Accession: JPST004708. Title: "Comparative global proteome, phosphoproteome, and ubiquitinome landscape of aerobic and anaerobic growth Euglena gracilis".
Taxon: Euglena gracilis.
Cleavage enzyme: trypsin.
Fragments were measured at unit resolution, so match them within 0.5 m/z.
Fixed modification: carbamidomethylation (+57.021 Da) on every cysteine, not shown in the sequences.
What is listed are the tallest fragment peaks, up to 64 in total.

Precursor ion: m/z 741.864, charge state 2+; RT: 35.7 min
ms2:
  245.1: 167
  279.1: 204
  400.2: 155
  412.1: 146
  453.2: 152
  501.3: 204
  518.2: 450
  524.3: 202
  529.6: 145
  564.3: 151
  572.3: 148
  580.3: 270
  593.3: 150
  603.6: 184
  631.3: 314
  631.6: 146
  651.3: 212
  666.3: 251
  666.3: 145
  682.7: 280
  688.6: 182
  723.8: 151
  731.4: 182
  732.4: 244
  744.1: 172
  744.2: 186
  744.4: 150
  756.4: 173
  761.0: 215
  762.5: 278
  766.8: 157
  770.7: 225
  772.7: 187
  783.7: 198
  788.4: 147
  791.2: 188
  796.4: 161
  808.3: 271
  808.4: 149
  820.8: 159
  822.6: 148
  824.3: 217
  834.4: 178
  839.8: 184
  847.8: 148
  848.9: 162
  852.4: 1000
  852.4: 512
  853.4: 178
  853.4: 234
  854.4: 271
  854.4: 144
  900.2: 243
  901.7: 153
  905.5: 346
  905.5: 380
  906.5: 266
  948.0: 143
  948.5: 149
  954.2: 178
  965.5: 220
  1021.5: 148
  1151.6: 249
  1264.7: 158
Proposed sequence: AM[Oxidation]LDALGEAASVYR
Estimated confidence: confident
PTMs: oxidation on M2; Chemical formula: C63H103N17O22S; Protein match: Beta-1,3-glucan phosphorylase (P1, A0A8D4WWT7); Location: 727-740; Stretches of unproven order: A1-M2, D4-A5, G7-E8, S11-R14
Interpreted peaks:
- 518.2: b5
- 524.3: y4
- 631.3: b6
- 666.3: y6
- 834.4: y8-H2O
- 852.4: y8
- 965.5: y9
- 1151.6: y11
- 1264.7: y12